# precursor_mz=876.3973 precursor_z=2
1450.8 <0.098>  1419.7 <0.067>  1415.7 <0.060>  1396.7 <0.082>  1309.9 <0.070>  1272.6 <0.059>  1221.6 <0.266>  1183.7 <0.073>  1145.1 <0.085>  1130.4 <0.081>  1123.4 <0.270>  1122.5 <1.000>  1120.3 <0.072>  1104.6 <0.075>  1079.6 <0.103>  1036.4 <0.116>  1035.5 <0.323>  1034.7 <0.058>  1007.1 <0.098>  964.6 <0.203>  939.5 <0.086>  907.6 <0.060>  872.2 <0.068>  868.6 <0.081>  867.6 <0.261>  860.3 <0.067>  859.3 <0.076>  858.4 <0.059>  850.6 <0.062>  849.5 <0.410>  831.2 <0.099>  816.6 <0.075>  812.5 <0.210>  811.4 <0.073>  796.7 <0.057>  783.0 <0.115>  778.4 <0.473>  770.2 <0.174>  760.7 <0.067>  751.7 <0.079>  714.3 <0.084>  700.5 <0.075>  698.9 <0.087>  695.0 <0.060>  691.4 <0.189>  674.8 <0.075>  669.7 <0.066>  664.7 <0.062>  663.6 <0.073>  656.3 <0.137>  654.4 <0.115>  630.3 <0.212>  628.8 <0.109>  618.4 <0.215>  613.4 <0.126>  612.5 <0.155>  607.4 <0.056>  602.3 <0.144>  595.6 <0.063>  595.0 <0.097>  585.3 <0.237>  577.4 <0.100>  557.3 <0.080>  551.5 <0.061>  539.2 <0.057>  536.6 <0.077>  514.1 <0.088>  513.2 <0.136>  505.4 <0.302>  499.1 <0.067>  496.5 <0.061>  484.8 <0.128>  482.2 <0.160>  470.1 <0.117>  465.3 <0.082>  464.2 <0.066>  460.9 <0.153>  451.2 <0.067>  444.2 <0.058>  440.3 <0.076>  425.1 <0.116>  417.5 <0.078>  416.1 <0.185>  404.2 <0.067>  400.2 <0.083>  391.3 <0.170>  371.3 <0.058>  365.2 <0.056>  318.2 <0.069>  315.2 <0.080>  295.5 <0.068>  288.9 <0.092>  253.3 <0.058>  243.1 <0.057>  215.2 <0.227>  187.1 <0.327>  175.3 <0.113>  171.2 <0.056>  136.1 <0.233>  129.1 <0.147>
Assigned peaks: y1 (175.3); a2 (187.1); b2 (215.2); y3 (391.3); y4 (505.4); a6 or y11-H2O++ (602.3); b6-H2O (612.5); y5 (618.4); b6 (630.3); b7-NH3 (700.5); y6 (778.4); y7 (849.5); y7 M+1 (850.6); precursor-H2O++ (867.6); y8 (964.6); y9 (1035.5); y9 M+1 (1036.4); y10-H2O (1104.6); y10 (1122.5); y10 M+1 (1123.4); y11 (1221.6); y13 (1450.8)
Best hit: TLSDNVSADAC[Carbamidomethyl]LNSER, secure, 99%
Molecular formula: C68H114N22O30S; Theoretical neutral mass: 1750.7792 Da; Matched intensity: 44%; Bonds covered: 12 of 15; Observed mass: 1750.780 Da; Residues the ladder does not order: T1-L2, D4-N5, S14-E15

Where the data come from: The origin of the sample is Methylorubrum extorquens PA1. The peptides result from digestion with trypsin. Precursors were fragmented using HCD; instrument: Orbitrap Fusion. Fragment m/z values are accurate only to about 0.5.